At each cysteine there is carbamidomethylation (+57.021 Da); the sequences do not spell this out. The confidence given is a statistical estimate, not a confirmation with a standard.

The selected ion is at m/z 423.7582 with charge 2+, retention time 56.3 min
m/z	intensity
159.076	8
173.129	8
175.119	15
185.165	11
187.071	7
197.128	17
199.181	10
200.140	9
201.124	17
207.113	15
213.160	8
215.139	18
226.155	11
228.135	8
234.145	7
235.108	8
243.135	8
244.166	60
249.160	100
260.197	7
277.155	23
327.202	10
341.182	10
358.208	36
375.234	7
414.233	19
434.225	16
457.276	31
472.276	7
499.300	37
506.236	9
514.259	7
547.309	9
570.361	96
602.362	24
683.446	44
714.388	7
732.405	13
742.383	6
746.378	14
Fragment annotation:
244.166: y2
358.208: y3
457.276: y4
570.361: y5
683.446: y6
277.155: b2
226.155: y2-H2O
341.182: y3-NH3
249.160: a2
185.165: int. IV-CO
213.160: int. IV
327.202: int. IVN
Top candidate: YLIVNPK [confident, 99%]
Monoisotopic mass: 845.5011 Da
Precursor mass error: +0.9 ppm
Share of listed intensity explained: 57%
Cleavages seen: 5 of 6
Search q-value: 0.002
Protein: Bacteriocin (aq_1760, O67639)
Residues: 184-190
Termini: one end was not made by the enzyme
Stretches of unproven order: P6-K7

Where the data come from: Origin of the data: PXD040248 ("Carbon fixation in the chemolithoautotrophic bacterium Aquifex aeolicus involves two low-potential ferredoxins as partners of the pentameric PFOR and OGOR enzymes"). Sample origin: Aquifex aeolicus. Protease used: trypsin. Mass spectrometer: Q Exactive. Fragmentation method: HCD.